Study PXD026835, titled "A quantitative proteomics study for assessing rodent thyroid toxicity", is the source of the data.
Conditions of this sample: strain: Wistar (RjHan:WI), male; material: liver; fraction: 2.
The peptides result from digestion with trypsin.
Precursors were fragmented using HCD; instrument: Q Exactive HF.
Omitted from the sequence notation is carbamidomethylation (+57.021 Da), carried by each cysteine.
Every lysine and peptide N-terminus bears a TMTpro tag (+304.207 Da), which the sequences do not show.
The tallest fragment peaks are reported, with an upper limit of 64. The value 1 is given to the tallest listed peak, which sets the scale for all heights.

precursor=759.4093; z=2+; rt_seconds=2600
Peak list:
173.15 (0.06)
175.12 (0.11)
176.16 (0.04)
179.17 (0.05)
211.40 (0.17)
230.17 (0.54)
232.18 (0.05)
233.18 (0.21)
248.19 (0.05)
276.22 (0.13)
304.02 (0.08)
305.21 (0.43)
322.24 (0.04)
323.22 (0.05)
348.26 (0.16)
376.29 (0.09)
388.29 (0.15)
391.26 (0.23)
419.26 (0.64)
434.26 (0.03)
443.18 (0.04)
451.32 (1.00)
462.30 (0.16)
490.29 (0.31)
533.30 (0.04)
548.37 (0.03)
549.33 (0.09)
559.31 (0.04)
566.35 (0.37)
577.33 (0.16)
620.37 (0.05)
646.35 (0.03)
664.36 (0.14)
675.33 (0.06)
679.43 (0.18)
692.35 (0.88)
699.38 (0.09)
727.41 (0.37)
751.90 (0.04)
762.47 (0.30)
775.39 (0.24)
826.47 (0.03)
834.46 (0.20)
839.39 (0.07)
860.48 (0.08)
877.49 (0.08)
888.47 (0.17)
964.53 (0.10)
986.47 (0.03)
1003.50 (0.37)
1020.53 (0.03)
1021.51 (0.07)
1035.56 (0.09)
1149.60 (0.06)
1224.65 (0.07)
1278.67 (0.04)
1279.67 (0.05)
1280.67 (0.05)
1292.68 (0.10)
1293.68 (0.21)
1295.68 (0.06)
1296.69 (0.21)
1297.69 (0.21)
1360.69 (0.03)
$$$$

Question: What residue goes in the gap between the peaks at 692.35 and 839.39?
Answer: Delta = 147.04; match: methionine (M) with oxidation (residue mass 147.04).

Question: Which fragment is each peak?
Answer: 451.32: y1, 566.35: y2, 679.43: y3, 826.47: y4, 419.26: b1, 490.29: b2, 577.33: b3, 692.35: b4, 839.39: b5, 762.47: y4-CH4SO, 877.49: y5-CH4SO, 964.53: y6-CH4SO, 1035.56: y7-CH4SO, 559.31: b3-H2O, 675.33: b4-NH3, 775.39: b5-CH4SO, 888.47: b6-CH4SO, 1003.50: b7-CH4SO, 391.26: a1, 462.30: a2, 549.33: a3, 664.36: a4, 727.41: precursor-CH4SO(2+), 305.21: intact tag

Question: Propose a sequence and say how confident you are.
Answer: NASDM[+15.9949]IDK
How sure: 99%

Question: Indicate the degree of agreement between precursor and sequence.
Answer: Error -0.8 ppm vs. calculated m/z 759.4099.

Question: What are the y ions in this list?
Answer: y1, y2, y3 and y4.

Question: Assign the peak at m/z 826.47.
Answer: It is y4 at m/z 826.47: the last 4 residues (MIDK), charge 1+.